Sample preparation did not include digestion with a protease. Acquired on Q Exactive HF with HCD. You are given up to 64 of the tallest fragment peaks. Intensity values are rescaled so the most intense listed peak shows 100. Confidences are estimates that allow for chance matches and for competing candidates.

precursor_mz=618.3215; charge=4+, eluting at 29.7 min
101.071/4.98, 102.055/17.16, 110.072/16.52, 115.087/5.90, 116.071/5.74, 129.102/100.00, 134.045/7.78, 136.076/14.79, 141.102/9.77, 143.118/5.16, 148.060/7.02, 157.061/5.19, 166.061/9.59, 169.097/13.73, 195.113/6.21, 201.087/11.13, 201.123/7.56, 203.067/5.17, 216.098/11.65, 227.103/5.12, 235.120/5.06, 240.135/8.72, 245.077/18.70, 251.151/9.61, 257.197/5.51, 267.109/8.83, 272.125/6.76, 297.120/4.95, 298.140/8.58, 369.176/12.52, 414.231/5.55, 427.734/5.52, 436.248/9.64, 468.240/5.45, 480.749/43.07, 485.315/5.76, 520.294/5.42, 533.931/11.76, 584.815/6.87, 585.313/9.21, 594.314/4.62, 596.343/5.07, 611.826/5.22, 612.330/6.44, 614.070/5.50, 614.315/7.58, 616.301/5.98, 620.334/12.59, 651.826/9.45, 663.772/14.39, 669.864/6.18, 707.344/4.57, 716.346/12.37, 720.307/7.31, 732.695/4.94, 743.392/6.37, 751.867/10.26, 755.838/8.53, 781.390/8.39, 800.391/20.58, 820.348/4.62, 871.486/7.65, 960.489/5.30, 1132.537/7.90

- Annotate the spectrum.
  * 134.045 = y1
* 960.489 = y7
* 480.749 = y7^2
* 1132.537 = y9
* 616.301 = y10^2
* 651.826 = y11^2
* 716.346 = y12^2
* 751.867 = y13^2
* 800.391 = y14^2
* 533.931 = y14^3
* 781.390 = y20^3
* 257.197 = b2
* 129.102 = b2^2
* 871.486 = b7
* 436.248 = b7^2
* 520.294 = b9^2
* 584.815 = b10^2
* 620.334 = b11^2
* 669.864 = b12^2
* 245.077 = y2-18
* 707.344 = y12-18^2
* 427.734 = b7-17^2
* 611.826 = b11-17^2
* 614.070 = parent-17^4
* 141.102 = internal PA-28
* 169.097 = internal PA
* 201.087 = internal AE
* 227.103 = internal EP
* 272.125 = internal AEA
* 298.140 = internal EPA
* 369.176 = internal PAEA
* 102.055 = E immonium
* 585.313 = b10^2 isotope
* 612.330 = b11-17^2 isotope
* 614.315 = parent-17^4 isotope

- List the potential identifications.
  KKEVKEEPAEAVGDWRKNIED (prob. 99%)

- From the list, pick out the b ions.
  b2, b7, b9, b10, b11 and b12.